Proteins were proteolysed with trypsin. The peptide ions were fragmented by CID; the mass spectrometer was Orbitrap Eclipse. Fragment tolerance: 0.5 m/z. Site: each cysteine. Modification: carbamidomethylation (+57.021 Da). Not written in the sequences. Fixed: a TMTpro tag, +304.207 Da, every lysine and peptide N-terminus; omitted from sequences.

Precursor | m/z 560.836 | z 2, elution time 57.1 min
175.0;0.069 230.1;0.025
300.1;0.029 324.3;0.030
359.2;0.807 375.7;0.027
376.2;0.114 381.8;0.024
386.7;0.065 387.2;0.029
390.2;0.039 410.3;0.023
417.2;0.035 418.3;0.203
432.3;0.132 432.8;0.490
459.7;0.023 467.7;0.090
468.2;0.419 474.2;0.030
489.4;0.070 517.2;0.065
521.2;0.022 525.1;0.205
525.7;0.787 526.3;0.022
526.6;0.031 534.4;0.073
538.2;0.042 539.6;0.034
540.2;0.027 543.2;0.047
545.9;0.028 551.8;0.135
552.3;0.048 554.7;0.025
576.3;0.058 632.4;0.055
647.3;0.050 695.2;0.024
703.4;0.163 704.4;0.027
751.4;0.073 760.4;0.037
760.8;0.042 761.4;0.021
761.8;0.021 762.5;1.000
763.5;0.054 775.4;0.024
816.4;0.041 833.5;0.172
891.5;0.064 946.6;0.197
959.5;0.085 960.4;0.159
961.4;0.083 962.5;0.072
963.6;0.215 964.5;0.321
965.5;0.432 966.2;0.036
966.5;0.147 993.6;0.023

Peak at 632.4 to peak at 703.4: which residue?
The gap amounts to 71.0; the matching residue is alanine (A) at residue mass 71.0.

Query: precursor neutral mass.
1119.657 Da, from (m/z − 1.00728) × 2.

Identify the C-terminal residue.
The residue is arginine (R).

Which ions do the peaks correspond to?
b5: 762.5
y3: 359.2
b1: 418.3
b7: 946.6
b6: 833.5
y7: 703.4
parent-H2O++: 551.8
b2: 489.4
y1: 175.0
b3: 576.3
y6: 632.4
b5 isotope: 763.5
b4: 647.3
y7 isotope: 704.4

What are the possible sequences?
#1 LASADALR - 99%

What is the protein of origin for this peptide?
Collagen alpha 1(I) chain (KY5_5320c, A0A291QFK4), residues 371 to 378.

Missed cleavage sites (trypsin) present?
Zero missed sites.

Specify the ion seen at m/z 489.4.
m/z 489.4 is due to b2, that is, the first 2 residues (LA), charge 1+.

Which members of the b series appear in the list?
b1, b2, b3, b4, b5, b6 and b7.